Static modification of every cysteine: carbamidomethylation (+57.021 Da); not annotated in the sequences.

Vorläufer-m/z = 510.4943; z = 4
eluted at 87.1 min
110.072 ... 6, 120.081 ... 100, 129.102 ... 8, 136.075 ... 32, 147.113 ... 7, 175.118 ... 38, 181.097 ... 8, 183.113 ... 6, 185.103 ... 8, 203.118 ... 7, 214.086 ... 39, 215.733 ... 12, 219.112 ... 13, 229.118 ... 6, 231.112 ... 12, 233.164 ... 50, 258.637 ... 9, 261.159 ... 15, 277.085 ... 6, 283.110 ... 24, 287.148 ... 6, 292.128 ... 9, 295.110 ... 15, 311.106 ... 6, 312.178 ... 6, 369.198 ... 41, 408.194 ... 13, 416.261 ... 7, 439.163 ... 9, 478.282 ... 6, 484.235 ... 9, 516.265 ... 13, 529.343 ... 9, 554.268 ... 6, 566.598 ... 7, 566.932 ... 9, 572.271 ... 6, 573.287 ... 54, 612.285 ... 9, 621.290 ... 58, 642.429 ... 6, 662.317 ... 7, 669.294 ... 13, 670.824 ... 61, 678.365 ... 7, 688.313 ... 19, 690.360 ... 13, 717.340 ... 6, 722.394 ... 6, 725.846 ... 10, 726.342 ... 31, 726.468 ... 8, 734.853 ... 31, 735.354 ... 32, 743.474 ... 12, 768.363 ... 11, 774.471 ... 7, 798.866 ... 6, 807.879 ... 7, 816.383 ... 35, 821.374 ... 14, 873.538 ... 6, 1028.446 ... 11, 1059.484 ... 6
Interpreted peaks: {"y1 +R": 175.118, "y2 +H": 312.178, "y3 +G": 369.198, "y3++": 185.103, "y4 +F": 516.265, "y4++": 258.637, "y5 +G": 573.287, "y5++": 287.148, "y6 +N[+0.9840]": 688.313, "y9 +PNE": 1028.446, "y11++ +GR": 621.290, "y12++ +V": 670.824, "y13++ +Q": 734.853, "y14++ +Y": 816.383, "b2 +LF": 261.159, "b3 +M[+15.9949]": 408.194, "y11-H2O++": 612.285, "y12-NH3++": 662.317, "y13-H2O++": 725.846, "y13-NH3++": 726.342, "y14-NH3++": 807.879, "a2": 233.164, "internal M[+15.9949]Y-CO": 283.110, "internal YQ": 292.128, "internal FM[+15.9949]": 295.110, "internal M[+15.9949]Y": 311.106, "internal M[+15.9949]YQ": 439.163, "immonium H": 110.072, "immonium F": 120.081, "immonium Y": 136.075, "y13++ M+1": 735.354}
Possible identities:
1. LFM[+15.9949]YQVGRPNEN[+0.9840]GFGHR - 99%
Modified residues: oxidation on M3 and deamidation on N12
Elemental formula: C90H131N27O26S
Precursor neutral mass: 2037.948 Da

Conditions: Digest: trypsin.